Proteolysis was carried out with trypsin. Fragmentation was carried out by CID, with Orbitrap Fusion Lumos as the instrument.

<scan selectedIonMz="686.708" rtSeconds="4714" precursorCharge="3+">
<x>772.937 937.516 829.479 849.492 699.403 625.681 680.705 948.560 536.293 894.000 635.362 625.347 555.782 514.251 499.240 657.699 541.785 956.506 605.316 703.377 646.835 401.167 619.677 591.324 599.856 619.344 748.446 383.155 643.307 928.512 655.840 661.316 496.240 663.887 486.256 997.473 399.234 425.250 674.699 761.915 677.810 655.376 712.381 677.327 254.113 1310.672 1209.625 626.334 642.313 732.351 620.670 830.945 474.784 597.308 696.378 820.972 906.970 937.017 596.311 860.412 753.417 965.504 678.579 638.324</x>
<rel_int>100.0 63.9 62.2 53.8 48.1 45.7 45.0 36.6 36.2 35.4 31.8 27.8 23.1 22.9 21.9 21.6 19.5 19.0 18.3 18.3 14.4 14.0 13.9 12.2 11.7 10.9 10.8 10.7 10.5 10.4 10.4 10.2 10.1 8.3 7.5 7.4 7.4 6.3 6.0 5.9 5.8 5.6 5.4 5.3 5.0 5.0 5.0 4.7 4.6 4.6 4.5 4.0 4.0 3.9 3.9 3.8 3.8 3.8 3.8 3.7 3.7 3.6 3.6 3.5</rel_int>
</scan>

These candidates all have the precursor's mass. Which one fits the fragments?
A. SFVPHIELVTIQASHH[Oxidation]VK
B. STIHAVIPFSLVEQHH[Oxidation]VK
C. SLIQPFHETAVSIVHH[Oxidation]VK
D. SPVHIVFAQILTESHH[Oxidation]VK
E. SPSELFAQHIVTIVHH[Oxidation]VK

Option E: SPSELFAQHIVTIVHH[Oxidation]VK. Matched ions (b and y): 5 for A, 5 for B, 10 for C, 6 for D and 31 for E.

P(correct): 85%
Peak labels: 399.23 y3 +H[Oxidation]VK; 536.29 y4 +H; 635.36 y5 +V; 748.45 y6 +I; 849.49 y7 +T; 425.25 y7++; 948.56 y8 +V; 474.78 y8++; 599.86 y10++ +HI; 663.89 y11++ +Q; 699.40 y12++ +A; 772.94 y13++ +F; 829.48 y14++ +L; 894.00 y15++ +E; 937.52 y16++ +S; 625.35 y16+++; 657.70 y17+++ +P; 401.17 b4; 514.25 b5 +L; 661.32 b6 +F; 732.35 b7 +A; 860.41 b8 +Q; 997.47 b9 +H; 499.24 b9++; 555.78 b10++ +I; 1209.63 b11 +V; 605.32 b11++; 1310.67 b12 +T; 655.84 b12++; 712.38 b13++ +I; 761.92 b14++ +V; 906.97 b16++ +HH[Oxidation]; 956.51 b17++ +V; 655.38 y11-NH3++; 820.97 y14-NH3++; 928.51 y16-H2O++; 254.11 b3-H2O; 383.16 b4-H2O; 496.24 b5-H2O; 643.31 b6-H2O; 596.31 b11-H2O++; 646.84 b12-H2O++; 703.38 b13-H2O++; 486.26 a5; 680.71 precursor-H2O+++; 625.68 y16+++ isotope